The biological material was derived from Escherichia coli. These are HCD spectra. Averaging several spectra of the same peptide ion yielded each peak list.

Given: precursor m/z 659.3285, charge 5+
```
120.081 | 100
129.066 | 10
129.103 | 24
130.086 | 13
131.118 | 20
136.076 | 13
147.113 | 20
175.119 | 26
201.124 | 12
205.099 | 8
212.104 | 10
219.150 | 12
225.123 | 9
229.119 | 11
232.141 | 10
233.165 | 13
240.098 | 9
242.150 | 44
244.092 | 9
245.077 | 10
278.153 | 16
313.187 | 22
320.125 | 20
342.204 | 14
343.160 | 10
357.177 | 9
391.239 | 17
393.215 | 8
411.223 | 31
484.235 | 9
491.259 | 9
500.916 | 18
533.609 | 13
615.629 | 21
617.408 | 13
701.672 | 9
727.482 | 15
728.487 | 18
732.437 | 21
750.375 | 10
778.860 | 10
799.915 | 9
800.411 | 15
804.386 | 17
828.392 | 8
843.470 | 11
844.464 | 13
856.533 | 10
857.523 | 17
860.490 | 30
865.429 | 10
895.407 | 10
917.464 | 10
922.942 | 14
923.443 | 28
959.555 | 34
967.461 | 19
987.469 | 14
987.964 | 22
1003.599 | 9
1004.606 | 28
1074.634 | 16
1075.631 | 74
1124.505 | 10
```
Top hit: GVNRHEHHPLHGQVMDEQTMVQDILLMK, high, 99%
Calculated monoisotopic mass: 3291.6063 Da | Intensity explained: 37% | Species: Escherichia coli
Fragment assignments:
```
120.081 | 100 (?)
129.066 | 10 (?)
129.103 | 24 (a2)
130.086 | 13 (y1-NH3)
131.118 | 20 (?)
136.076 | 13 (?)
147.113 | 20 (y1)
175.119 | 26 (?)
201.124 | 12 (?)
205.099 | 8 (?)
212.104 | 10 (?)
219.150 | 12 (?)
225.123 | 9 (?)
229.119 | 11 (?)
232.141 | 10 (?)
233.165 | 13 (?)
240.098 | 9 (?)
242.150 | 44 (?)
244.092 | 9 (?)
245.077 | 10 (?)
278.153 | 16 (y2)
313.187 | 22 (?)
320.125 | 20 (?)
342.204 | 14 (DIL internal)
343.160 | 10 (VQD internal)
357.177 | 9 (QDI internal)
391.239 | 17 (y3)
393.215 | 8 (?)
411.223 | 31 (?)
484.235 | 9 (b8(2+))
491.259 | 9 (?)
500.916 | 18 (?)
533.609 | 13 (b14(3+))
615.629 | 21 (b16(3+))
617.408 | 13 (y5)
701.672 | 9 (?)
727.482 | 15 (?)
728.487 | 18 (?)
732.437 | 21 (y6)
750.375 | 10 (b13(2+))
778.860 | 10 (?)
799.915 | 9 (b14(2+))
800.411 | 15 (b14(2+) 13C)
804.386 | 17 (?)
828.392 | 8 (?)
843.470 | 11 (y7-NH3)
844.464 | 13 (?)
856.533 | 10 (?)
857.523 | 17 (?)
860.490 | 30 (y7)
865.429 | 10 (b15(2+))
895.407 | 10 (?)
917.464 | 10 (?)
922.942 | 14 (b16(2+))
923.443 | 28 (b16(2+) 13C)
959.555 | 34 (y8)
967.461 | 19 (b8)
987.469 | 14 (b17(2+))
987.964 | 22 (b17(2+) 13C)
1003.599 | 9 (?)
1004.606 | 28 (?)
1074.634 | 16 (?)
1075.631 | 74 (?)
1124.505 | 10 (?)
```